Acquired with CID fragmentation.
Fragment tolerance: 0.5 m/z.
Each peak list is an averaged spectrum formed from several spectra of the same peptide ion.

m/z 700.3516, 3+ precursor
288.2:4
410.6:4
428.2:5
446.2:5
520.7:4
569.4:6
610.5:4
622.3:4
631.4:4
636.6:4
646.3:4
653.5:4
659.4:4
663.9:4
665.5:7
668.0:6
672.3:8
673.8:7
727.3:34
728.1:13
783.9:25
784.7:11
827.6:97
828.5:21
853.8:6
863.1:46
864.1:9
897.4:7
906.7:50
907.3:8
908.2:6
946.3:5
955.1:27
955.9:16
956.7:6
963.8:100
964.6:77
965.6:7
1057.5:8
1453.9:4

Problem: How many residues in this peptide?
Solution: A total of 20 residues.

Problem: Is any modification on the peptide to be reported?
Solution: No modification to report.

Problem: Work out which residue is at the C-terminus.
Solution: Lysine, K.

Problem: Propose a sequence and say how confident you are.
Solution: TADSASLPIWTSDTNLAAHK
Chance of being right: 0.99

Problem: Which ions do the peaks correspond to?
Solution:
288.2,b3+
428.2,b5-H2O+
446.2,b5+
622.3,y11++
646.3,b7+
653.5,y6+
727.3,y13++
783.9,y14++
827.6,y15++
863.1,y16++
906.7,y17++
955.1,y18-H2O++
963.8,y18++
1057.5,y10+
1453.9,y13+

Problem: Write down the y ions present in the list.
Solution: y6, y10, y11, y13, y14, y15, y16, y17 and y18.